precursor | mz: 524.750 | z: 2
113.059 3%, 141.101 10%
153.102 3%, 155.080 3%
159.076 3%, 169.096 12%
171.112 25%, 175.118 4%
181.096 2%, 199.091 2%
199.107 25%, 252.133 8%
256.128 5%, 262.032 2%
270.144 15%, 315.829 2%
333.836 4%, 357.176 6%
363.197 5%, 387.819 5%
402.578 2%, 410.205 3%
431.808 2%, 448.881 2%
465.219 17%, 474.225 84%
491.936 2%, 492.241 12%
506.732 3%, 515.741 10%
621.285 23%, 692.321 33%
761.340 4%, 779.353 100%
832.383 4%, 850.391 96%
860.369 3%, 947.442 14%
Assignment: TPASAEETSR, very strong, 99%
Mods: none
Elemental formula: C41H69N13O19
Calculated mass: 1047.4833 Da
Explained intensity: 93%
Organism: Toxoplasma gondii
Order not fixed by the main ion series: T8-S9
Peak identities: {"175.118": "y(1)", "363.197": "y(3)", "492.241": "y(4)", "621.285": "y(5)", "692.321": "y(6)", "779.353": "y(7)", "850.391": "y(8)", "947.442": "y(9)", "474.225": "y(9)(2+)", "199.107": "b(2)", "270.144": "b(3)", "357.176": "b(4)", "761.340": "y(7)-H2O", "832.383": "y(8)-H2O", "465.219": "y(9)-H2O(2+)", "181.096": "b(2)-H2O", "252.133": "b(3)-H2O", "410.205": "b(5)-H2O", "171.112": "a(2)", "515.741": "precursor-H2O(2+)", "141.101": "internal PA-CO", "159.076": "internal AS", "169.096": "internal PA", "256.128": "internal PAS"}

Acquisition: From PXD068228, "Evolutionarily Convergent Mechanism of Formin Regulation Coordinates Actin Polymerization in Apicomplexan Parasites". Sample from Toxoplasma gondii ME49. The sample: strain: ME49; extract: in-gel tryptic digest. Protein cleavage by trypsin. MS instrument: Orbitrap Eclipse.